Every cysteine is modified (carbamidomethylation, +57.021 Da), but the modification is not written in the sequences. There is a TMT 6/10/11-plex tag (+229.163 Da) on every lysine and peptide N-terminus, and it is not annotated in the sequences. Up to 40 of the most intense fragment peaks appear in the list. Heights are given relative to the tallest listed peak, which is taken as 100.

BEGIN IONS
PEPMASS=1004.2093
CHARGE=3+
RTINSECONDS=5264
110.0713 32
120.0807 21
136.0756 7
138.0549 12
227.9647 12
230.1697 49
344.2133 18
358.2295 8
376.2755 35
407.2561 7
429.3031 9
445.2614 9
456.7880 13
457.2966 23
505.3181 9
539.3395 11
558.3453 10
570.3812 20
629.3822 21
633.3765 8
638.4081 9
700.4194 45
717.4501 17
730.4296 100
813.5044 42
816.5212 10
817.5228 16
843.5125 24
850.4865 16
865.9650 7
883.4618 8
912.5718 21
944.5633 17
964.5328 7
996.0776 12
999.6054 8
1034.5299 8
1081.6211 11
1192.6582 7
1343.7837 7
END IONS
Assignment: QSLAAIVSTIESDNAAEHTLPQEK
Confidence in the match: 0.99
PTMs: only the fixed ones | Elemental formula: C124[13C]8H218N32[15N]2O45 | Calculated monoisotopic mass: 3009.6024 Da | Cleavages seen: 15 of 23 | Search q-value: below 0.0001 | Precursor neutral mass: 3009.606 Da | Residues the ladder does not order: T9-E17
Peak assignments: y1+ (376.2755), y2+ (505.3181), y3+ (633.3765), y4+ (730.4296), y5+ (843.5125), y6+ (944.5633), y7+ (1081.6211), b1+ (358.2295), b2+ (445.2614), b3+ (558.3453), b4+ (629.3822), b5+ (700.4194), b6+ (813.5044), b7+ (912.5718), b8+ (999.6054), y8-H2O+ (1192.6582), imm H (110.0713), tag ion (230.1697)

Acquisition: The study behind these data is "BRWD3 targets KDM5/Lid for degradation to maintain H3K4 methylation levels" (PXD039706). The sample originates from Drosophila melanogaster. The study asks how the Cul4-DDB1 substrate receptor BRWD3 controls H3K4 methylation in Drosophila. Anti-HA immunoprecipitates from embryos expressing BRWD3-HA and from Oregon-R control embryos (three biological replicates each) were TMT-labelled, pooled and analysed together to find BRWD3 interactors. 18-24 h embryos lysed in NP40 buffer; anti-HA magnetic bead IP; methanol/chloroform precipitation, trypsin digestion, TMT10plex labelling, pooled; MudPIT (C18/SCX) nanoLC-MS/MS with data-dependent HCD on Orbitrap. Sample conditions: material: embryos; time: 18-24 h after egg laying; extract: anti-HA immunoprecipitation; mixed conditions: BRWD3-HA IP and Oregon-R control IP, 3 replicates each. Proteolysis: trypsin. Fragment spectra were generated by HCD and measured on Orbitrap Fusion.